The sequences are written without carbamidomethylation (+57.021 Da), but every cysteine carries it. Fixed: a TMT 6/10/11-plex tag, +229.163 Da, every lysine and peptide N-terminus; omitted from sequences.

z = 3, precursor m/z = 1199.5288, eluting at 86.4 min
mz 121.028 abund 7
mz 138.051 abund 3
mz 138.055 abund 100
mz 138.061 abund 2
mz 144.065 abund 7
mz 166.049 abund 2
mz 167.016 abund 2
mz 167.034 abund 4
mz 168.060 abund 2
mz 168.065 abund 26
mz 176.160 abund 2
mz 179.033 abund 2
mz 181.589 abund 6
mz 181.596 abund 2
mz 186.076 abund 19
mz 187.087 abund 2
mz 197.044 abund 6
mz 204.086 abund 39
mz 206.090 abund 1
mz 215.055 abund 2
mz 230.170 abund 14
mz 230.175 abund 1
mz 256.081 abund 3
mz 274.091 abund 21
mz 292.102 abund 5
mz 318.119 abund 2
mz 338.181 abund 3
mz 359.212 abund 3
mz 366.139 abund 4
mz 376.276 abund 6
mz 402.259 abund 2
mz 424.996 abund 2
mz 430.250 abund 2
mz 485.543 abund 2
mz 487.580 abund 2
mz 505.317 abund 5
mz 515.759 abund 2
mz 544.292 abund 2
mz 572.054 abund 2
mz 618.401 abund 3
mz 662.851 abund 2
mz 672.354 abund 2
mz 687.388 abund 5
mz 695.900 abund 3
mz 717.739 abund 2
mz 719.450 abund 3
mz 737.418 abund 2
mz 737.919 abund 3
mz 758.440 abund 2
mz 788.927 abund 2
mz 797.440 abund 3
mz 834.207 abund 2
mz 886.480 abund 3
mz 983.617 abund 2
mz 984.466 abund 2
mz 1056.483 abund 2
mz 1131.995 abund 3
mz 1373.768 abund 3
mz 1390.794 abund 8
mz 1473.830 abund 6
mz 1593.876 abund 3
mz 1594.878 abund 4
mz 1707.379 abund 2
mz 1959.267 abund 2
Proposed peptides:
1. EAN(HexNAc4Hex5NeuAc2)QTLEK selected as M+1 (very likely)
PTMs: an N-glycan of composition HexNAc4Hex5NeuAc2 on N3
Chemical formula: C138[13C]8H241N19[15N]2O81
Calculated mass: 3594.5594 Da
Intensity explained: 73%
Backbone bonds with an ion: 7 of 7
Peak labels: 138.055: oxonium HexNAc fragment; 144.065: oxonium HexNAc fragment; 168.065: oxonium HexNAc-2H2O; 186.076: oxonium HexNAc-H2O; 204.086: oxonium HexNAc; 230.170: tag ion; 274.091: oxonium NeuAc-H2O; 292.102: oxonium NeuAc; 359.212: b(1); 366.139: oxonium HexHexNAc; 376.276: y(1); 430.250: b(2); 505.317: y(2); 544.292: b(3); 618.401: y(3); 672.354: b(4); 695.900: Y0++; 719.450: y(4); 797.440: Y1++; 886.480: b(6); 1390.794: Y0; 1593.876: Y1; 1594.878: Y1 isotope

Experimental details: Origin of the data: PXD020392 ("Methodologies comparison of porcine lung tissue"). The sample originates from Sus scrofa domesticus. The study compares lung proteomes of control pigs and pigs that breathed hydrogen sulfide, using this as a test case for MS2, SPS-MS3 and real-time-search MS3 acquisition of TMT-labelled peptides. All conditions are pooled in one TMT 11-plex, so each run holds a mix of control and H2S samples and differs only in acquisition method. Conditions of this sample: material: lung tissue; tmt mix: control and hydrogen sulfide inhalation lung samples; fraction: fraction 4. The sample was digested using trypsin. Instrument = Orbitrap Fusion Lumos; fragmentation = HCD.